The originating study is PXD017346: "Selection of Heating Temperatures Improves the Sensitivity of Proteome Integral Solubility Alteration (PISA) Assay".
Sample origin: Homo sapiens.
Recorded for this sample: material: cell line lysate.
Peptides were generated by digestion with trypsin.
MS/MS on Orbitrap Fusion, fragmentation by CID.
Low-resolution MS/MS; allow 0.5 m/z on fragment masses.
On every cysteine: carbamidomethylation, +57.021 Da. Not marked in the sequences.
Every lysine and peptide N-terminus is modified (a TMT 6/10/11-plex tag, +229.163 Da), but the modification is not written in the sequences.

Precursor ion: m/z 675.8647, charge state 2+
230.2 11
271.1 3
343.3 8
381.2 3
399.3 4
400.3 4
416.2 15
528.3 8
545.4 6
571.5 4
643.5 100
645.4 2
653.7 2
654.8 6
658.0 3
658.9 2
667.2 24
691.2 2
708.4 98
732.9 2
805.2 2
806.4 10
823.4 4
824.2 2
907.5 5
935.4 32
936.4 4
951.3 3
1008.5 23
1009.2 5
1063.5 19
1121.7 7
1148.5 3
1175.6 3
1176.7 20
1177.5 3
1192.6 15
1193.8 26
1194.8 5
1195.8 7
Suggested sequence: LGQDYEQLR [confident]
Precursor error: +0.5 ppm
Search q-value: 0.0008
Protein: Calpain-1 catalytic subunit (CAPN1, P07384)
Observed mass: 1349.715 Da
Peptide ends: one end was not made by the enzyme
Stretches of unproven order: none
Peaks accounted for:
271.1 → y2-NH3
343.3 → b1
399.3 → y3-NH3
400.3 → b2
416.2 → y3
528.3 → b3
545.4 → y4
643.5 → b4
667.2 → precursor-H2O 2+
708.4 → y5
806.4 → b5 or y6-NH3
823.4 → y6
907.5 → a6
935.4 → b6
936.4 → b6 13C
1008.5 → y8
1063.5 → b7
1176.7 → b8
1177.5 → b8 13C